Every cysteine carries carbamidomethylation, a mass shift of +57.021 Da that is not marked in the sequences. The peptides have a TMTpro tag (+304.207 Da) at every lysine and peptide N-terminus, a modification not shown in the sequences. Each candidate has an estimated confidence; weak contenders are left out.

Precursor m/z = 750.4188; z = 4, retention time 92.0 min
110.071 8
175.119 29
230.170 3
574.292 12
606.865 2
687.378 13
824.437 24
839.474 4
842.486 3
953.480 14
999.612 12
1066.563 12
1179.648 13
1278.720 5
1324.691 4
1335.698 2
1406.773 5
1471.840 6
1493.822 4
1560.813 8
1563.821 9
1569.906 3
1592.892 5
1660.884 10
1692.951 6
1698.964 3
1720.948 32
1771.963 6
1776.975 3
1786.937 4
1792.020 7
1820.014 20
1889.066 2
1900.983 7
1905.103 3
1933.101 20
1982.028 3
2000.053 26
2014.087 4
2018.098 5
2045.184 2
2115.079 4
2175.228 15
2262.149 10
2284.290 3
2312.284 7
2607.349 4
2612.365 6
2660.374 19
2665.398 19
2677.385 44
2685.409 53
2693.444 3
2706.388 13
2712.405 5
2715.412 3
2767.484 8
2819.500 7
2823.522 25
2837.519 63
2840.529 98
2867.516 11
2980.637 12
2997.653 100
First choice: no peptide assigned
Precursor neutral mass: 2997.646 Da

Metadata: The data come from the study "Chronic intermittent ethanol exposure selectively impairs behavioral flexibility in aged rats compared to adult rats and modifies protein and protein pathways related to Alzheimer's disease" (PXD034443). Organism of origin: Rattus norvegicus. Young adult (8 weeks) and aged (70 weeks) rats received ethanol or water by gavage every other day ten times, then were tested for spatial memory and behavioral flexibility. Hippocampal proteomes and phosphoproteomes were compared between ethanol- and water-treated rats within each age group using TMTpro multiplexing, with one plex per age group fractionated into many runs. Recorded for this sample: material: hippocampus; time: aged (70 weeks old at start); tmt mix: ethanol gavage and water gavage rats; fraction: 16. The proteins underwent trypsin digestion. The mass spectrometer used for acquisition was Q Exactive HF.